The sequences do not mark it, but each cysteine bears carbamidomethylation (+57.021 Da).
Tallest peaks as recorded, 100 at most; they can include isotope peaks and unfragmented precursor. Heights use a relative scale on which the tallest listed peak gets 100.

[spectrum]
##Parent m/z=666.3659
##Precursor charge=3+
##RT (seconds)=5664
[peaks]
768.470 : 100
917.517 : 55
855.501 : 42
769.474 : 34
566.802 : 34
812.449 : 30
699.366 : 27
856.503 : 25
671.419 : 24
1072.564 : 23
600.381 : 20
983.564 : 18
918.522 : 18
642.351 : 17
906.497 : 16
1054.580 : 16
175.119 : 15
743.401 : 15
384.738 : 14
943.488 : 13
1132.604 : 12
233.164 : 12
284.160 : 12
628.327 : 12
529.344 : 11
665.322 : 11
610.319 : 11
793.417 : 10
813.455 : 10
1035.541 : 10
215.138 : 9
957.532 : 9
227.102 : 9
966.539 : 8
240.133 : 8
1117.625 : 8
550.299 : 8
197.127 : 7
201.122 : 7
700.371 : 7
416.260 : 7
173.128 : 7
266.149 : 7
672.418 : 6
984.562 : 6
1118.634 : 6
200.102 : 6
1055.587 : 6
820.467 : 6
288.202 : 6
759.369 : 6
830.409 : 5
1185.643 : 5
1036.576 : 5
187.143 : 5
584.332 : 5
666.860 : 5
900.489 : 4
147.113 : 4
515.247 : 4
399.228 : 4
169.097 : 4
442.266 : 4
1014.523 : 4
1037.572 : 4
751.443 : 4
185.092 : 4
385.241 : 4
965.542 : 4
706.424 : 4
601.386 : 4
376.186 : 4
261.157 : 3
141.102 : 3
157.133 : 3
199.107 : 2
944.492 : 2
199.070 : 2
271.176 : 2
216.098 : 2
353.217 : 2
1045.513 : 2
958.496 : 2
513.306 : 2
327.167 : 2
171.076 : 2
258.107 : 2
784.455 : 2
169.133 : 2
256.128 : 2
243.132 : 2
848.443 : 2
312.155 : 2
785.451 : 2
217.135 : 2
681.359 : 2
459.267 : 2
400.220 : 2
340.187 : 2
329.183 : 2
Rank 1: ALKEAADIMAQSPAAIQLR [very high]
Modifications: none; Elemental formula: C86H149N25O27S; Calculated mass: 1996.0775 Da; Mass error: -0.8 ppm; Intensity explained: 54%; Cleavages seen: 14 of 18; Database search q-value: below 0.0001; Observed mass: 1996.076 Da; Stretches of unproven order: A1-E4, A6-D7
Assignments: 141.102 = int(PA-CO); 157.133 = a2; 169.097 = int(PA); 175.119 = y1; 185.092 = int(SP); 200.102 = int(AQ); 216.098 = int(QS); 240.133 = int(PAA); 256.128 = int(SPA); 258.107 = int(AAD); 271.176 = y2-NH3; 284.160 = b6-NH3++; 288.202 = y2; 327.167 = int(SPAA); 329.183 = int(KEA); 353.217 = int(PAAI); 384.738 = y7++; 385.241 = y7++ isotope; 400.220 = int(KEAA); 416.260 = y3; 442.266 = b4; 513.306 = b5; 529.344 = y4; 600.381 = y5; 601.386 = y5 isotope; 671.419 = y6; 672.418 = y6 isotope; 681.359 = b7-H2O; 699.366 = b7; 700.371 = b7 isotope; 751.443 = y7-NH3; 768.470 = y7; 769.474 = y7 isotope; 784.455 = a8; 785.451 = a8 isotope; 812.449 = b8; 813.455 = b8 isotope; 855.501 = y8; 856.503 = y8 isotope; 943.488 = b9; 944.492 = b9 isotope; 965.542 = y9-H2O; 966.539 = y9-NH3; 983.564 = y9; 984.562 = y9 isotope; 1014.523 = b10; 1185.643 = y11

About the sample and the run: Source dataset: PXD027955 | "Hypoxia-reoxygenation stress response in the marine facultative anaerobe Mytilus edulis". The sample was obtained from Mytilus edulis. The sample: material: digestive gland mitochondria; extract: phosphoprotein enrichment; treatment: hypoxia-reoxygenation (10 min anoxia, 15 min reoxygenation). Enzyme used for proteolysis: trypsin. The mass spectrometer used for acquisition was Q Exactive.